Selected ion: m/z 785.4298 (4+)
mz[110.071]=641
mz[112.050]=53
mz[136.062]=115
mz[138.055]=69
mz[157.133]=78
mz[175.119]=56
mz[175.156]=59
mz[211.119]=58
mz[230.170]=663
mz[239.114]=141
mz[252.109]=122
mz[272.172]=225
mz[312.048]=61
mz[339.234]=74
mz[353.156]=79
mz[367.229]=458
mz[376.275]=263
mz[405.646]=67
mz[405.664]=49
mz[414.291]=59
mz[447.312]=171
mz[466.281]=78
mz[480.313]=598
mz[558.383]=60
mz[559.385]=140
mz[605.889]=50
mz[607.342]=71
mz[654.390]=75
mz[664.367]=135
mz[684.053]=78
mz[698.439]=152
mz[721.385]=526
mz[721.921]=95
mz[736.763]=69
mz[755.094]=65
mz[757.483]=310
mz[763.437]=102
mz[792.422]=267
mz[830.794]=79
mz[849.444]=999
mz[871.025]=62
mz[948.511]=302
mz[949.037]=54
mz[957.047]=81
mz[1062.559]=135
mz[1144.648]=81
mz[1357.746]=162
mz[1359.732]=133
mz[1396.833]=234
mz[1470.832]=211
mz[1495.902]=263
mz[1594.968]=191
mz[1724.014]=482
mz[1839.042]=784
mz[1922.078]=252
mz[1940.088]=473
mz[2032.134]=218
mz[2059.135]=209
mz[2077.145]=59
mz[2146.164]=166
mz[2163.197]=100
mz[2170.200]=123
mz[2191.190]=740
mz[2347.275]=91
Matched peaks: 849.444 (y7), 1839.042 (b12), 2191.190 (b15), 230.170 (intact tag), 110.071 (imm(H)), 480.313 (b2), 721.385 (y5), 1724.014 (b11), 1940.088 (b13), 367.229 (b1), 948.511 (y8), 792.422 (y6), 1495.902 (b9), 376.275 (y1), 1922.078 (b13-H2O), 1396.833 (b8), 2059.135 (b14-H2O), 1594.968 (b10), 447.312 (y2), 239.114 (internal TH), 664.367 (y4), 1062.559 (y9), 252.109 (internal HN), 2163.197 (a15), 2347.275 (b17), 353.156 (internal THN), 466.281 (b8 3+), 339.234 (a1), 607.342 (y3), 2077.145 (b14), 211.119 (internal TH-CO), 605.889 (b6 2+)
Best candidate: (+229.16)-HIPLYK(+229.16)GEVVEN(+0.98)THNVGAGGC(+57.02)AK(+229.16)
Confidence: high
Close rivals: none in contention
Mods: a TMT 6/10/11-plex tag on the N-terminus, a TMT 6/10/11-plex tag on K6, deamidation on N12, carbamidomethylation on C21 and a TMT 6/10/11-plex tag on K23
Elemental formula: C130[13C]12H227N34[15N]3O40S
Precursor error: +0.0 ppm
Intensity explained: 74%
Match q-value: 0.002
From protein: Gastrokine-2 (GKN2, Q86XP6)
Protein positions: 145-167
Neutral mass: 3137.690 Da
Stretches of unproven order: P3-K6, G7-E8

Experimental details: Taxon: Homo sapiens. Cleavage enzyme: trypsin. Analysis was carried out on Q Exactive HF-X. Multiply charged fragments may be listed at their singly charged m/z, since the data were charge-deconvoluted.